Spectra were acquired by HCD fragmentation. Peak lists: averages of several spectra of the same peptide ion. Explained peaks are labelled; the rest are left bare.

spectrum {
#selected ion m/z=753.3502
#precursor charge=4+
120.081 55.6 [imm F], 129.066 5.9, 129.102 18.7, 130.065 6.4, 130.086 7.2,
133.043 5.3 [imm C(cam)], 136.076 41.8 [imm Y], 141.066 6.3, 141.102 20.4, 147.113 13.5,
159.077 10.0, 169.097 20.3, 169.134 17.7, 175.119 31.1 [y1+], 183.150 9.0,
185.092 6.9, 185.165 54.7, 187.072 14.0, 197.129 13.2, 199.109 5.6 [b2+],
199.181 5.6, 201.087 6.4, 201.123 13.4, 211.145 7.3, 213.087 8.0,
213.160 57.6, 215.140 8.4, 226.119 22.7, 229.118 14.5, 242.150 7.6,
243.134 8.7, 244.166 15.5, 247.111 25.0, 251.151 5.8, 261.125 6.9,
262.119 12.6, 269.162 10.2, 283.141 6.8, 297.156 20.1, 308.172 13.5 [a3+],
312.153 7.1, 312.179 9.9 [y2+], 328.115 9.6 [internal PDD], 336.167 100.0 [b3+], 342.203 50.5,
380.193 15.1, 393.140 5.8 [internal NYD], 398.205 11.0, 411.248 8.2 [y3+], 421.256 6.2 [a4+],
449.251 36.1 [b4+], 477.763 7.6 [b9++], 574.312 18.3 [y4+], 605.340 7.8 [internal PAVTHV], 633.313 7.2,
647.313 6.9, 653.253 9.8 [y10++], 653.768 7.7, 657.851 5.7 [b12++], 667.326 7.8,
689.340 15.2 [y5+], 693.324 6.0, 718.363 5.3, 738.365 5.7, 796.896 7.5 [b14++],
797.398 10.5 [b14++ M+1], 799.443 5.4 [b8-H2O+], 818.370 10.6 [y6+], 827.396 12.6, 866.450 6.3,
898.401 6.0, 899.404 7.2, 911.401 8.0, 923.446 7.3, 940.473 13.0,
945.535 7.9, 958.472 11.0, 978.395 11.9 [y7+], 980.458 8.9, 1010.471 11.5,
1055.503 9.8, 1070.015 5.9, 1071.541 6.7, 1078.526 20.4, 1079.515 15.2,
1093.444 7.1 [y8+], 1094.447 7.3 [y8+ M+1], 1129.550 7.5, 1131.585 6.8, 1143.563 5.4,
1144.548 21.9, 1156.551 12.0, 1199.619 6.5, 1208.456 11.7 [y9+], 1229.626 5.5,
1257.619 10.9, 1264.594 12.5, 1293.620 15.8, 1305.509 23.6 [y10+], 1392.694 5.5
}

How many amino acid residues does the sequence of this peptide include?
Number of residues: 25.

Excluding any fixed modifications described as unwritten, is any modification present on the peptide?
Yes. Modification(s): formylation on the N-terminus and carbamidomethylation on C19.

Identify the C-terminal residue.
Arginine, symbol R.

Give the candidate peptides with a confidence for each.
[Formyl]-GLHIPAVTHVFNYDLPDDC[Carbamidomethyl]EDYVHR (fairly confident)